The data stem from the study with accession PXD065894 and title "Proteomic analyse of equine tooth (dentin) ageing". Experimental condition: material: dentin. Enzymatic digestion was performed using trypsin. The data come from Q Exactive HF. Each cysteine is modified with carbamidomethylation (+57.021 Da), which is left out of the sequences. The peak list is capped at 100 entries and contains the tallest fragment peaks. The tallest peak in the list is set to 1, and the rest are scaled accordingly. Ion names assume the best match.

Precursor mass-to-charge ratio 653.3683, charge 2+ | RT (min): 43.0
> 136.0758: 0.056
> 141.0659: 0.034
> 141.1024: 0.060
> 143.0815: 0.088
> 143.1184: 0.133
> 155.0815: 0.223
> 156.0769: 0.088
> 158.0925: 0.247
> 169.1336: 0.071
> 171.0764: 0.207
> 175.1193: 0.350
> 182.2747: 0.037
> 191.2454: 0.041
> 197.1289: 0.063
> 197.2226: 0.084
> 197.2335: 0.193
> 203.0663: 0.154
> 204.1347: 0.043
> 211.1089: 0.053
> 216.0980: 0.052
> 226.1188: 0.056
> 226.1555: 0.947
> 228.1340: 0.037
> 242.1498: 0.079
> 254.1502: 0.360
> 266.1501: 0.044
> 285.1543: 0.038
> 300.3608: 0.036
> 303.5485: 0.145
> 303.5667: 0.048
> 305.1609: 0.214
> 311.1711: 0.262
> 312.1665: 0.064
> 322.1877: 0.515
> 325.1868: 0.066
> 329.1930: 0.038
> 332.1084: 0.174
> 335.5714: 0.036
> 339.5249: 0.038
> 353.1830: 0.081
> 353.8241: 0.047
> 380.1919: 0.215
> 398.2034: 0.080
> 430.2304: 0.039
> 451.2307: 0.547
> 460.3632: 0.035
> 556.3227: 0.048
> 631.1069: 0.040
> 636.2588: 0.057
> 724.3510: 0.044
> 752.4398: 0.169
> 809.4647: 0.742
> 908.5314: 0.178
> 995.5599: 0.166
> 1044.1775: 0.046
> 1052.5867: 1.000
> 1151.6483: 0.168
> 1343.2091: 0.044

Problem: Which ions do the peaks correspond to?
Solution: 175.1193: y1, 329.1930: y3, 556.3227: y6, 752.4398: y8, 809.4647: y9, 908.5314: y10, 995.5599: y11, 1052.5867: y12, 1151.6483: y13, 155.0815: b2, 254.1502: b3, 311.1711: b4, 398.2034: b5, 158.0925: y1-NH3, 312.1665: y3-NH3, 380.1919: b5-H2O, 226.1555: a3, 169.1336: int(PV-CO), 197.1289: int(PV), 228.1340: int(VGA), 285.1543: int(GAVG), 325.1868: int(PVGA)

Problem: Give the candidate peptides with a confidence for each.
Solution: GPVGSVGPVGAVGPR
Conf.: 99%

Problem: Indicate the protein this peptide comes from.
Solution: Collagen type I alpha 2 chain (COL1A2, F6RTI8), residues 980 to 994.

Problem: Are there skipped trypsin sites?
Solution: No missed cleavages.